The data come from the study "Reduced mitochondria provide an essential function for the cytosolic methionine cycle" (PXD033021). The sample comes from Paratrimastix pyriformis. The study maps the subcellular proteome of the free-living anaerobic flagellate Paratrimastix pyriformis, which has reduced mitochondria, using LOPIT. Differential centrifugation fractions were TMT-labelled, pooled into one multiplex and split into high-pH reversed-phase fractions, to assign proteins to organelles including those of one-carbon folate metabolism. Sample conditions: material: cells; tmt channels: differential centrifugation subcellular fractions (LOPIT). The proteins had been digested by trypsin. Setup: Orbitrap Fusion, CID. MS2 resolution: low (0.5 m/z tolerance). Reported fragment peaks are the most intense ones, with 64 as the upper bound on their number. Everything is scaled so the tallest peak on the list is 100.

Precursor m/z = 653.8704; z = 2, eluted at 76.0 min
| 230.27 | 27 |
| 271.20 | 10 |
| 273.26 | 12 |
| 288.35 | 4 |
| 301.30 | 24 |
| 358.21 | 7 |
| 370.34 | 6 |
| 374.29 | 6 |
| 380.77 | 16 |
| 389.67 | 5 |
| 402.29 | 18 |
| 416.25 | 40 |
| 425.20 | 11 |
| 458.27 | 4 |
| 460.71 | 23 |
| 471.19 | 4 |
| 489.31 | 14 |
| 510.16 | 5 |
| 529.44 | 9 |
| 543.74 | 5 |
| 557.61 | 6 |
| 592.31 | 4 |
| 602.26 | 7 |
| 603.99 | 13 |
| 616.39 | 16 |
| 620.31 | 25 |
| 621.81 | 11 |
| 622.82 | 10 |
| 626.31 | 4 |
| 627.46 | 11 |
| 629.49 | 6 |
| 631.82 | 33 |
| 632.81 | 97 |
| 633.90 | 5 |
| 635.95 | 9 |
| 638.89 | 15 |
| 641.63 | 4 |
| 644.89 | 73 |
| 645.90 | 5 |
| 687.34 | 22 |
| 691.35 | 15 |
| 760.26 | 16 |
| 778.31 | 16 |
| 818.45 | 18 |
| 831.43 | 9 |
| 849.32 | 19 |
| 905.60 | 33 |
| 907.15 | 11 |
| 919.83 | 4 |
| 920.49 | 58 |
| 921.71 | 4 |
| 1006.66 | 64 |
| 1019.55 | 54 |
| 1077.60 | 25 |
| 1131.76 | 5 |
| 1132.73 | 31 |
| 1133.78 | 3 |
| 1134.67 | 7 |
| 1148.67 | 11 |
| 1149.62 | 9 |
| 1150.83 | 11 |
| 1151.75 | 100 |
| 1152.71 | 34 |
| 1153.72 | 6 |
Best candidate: (tmt)-ATSMASAAVLR
Confidence: very high
PTMs: a TMT 6/10/11-plex tag on the N-terminus; Molecular formula: C52[13C]4H100N15[15N]O17S; Monoisotopic mass: 1305.7278 Da; Error: -1.2 ppm; Matched intensity: 50%; Backbone bonds with an ion: 10 of 10; Neutral mass: 1305.726 Da; Stretches of unproven order: none
Interpreted peaks: 288.35 is y2, 458.27 is y4, 529.44 is y5, 616.39 is y6, 687.34 is y7, 818.45 is y8, 905.60 is y9, 1006.66 is y10, 301.30 is b1, 402.29 is b2, 489.31 is b3, 620.31 is b4, 691.35 is b5, 778.31 is b6, 849.32 is b7, 920.49 is b8, 1019.55 is b9, 1132.73 is b10, 271.20 is y2-NH3, 370.34 is y3-NH3, 471.19 is b3-H2O, 602.26 is b4-H2O, 760.26 is b6-H2O, 831.43 is b7-H2O, 273.26 is a1, 374.29 is a2, 592.31 is a4, 644.89 is precursor-H2O 2+, 1133.78 is b10 13C